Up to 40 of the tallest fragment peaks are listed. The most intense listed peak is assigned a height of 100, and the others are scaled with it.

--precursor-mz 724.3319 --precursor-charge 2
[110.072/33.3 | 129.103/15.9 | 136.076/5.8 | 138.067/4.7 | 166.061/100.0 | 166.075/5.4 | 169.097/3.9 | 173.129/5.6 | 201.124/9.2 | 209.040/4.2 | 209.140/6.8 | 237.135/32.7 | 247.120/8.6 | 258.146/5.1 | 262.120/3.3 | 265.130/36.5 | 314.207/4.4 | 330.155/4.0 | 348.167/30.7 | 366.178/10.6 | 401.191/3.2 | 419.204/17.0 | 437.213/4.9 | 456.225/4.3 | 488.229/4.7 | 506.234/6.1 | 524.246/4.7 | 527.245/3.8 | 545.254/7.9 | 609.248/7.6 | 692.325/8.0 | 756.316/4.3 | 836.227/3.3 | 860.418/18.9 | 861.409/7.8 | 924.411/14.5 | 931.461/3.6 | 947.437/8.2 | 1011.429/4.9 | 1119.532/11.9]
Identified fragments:
y5	609.248
y6 +F	756.316
y8 +PA	924.411
y9 +S	1011.429
y9^2	506.234
b1 +(fo)-H	166.061
b2 +V	265.130
b3 +T	366.178
b4 +A	437.213
b5 +S	524.246
b7 +PA	692.325
y1-18	129.103
y2-18	258.146
y5-64	545.254
y8-64	860.418
y11-64	1119.532
b2-18	247.120
b3-18	348.167
b4-18	419.204
a1	138.067
a2	237.135
PA internal	169.097
VT-28 internal	173.129
VT internal	201.124
immonium H	110.072
Assignment: (fo)-HVTASPAFGM(ox)EEK
Estimated probability: 85%
Theoretical neutral mass: 1446.6449 Da
Intensity explained: 85%
Bonds covered: 7 of 12
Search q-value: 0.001
Residues whose order the peaks leave open: P6-A7, G9-K13

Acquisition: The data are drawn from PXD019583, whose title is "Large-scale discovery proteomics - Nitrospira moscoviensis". The origin of the sample is Nitrospira moscoviensis. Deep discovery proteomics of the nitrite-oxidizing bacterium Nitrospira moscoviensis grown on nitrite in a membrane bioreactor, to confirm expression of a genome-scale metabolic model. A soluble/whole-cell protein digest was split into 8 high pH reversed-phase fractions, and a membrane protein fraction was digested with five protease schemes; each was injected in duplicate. Experimental condition: strain: M-1; genome: NZ_CP011801.1; material: cells; medium: NOB mineral salts medium with nitrite; setting: membrane bioreactor, steady state; extract: membrane protein fraction (DDM solubilised). The digest was prepared with trypsin. Acquisition was done on Q Exactive.